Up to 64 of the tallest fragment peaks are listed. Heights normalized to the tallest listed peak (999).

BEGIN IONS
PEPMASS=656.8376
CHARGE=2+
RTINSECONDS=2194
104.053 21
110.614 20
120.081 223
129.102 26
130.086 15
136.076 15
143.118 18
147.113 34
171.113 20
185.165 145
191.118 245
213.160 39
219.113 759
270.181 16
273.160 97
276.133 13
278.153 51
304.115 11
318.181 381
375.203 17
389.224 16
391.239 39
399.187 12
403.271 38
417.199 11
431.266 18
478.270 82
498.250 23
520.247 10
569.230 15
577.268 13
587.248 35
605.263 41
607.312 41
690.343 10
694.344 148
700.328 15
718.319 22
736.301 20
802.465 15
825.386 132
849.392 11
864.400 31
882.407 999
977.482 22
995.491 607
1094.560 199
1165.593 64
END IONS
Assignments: [(147.113, "y1 +K"), (278.153, "y2 +M"), (391.239, "y3 +L"), (478.270, "y4 +S"), (607.312, "y5 +E"), (694.344, "y6 +S"), (825.386, "y7 +M"), (882.407, "y8 +G"), (995.491, "y9 +I"), (498.250, "y9(2+)"), (1094.560, "y10 +V"), (1165.593, "y11 +A"), (219.113, "b2 +FA"), (318.181, "b3 +V"), (431.266, "b4 +I"), (129.102, "y1-H2O"), (130.086, "y1-NH3"), (864.400, "y8-H2O"), (977.482, "y9-H2O"), (191.118, "a2"), (403.271, "a4"), (143.118, "AV-CO internal"), (171.113, "AV internal"), (185.165, "VI-CO internal"), (213.160, "VI internal"), (270.181, "VIG internal"), (304.115, "SES internal"), (417.199, "SESL internal"), (104.053, "imm M"), (120.081, "imm F")]
Proposed peptide: FAVIGMSESLMK
Probability correct: 0.99
Not ruled out: none in contention
Molecular formula: C58H97N13O17S2 | Monoisotopic mass: 1311.6567 Da | Precursor mass error: +3.0 ppm | Bonds covered: 11 of 11 | Source protein: 3-oxoacyl-(Acyl-carrier-protein) reductase (Celly_1438, F0RID4) | Protein's organism: Cellulophaga lytica | Observed mass: 1311.661 Da | Residues whose order the peaks leave open: none

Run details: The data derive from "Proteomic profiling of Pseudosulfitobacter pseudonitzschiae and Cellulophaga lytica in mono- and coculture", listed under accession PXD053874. Species in the dataset: Cellulophaga lytica and Pseudosulfitobacter pseudonitzschiae. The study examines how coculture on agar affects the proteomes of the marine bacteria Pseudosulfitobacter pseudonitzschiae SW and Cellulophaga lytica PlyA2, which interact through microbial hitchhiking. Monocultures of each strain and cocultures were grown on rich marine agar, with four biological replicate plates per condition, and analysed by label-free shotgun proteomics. Experimental condition: material: cells from agar colonies; medium: RMAR agar (1.2% agar). Digestion of the proteins employed trypsin. The instrument was Orbitrap Exploris 480, and the fragmentation method was HCD.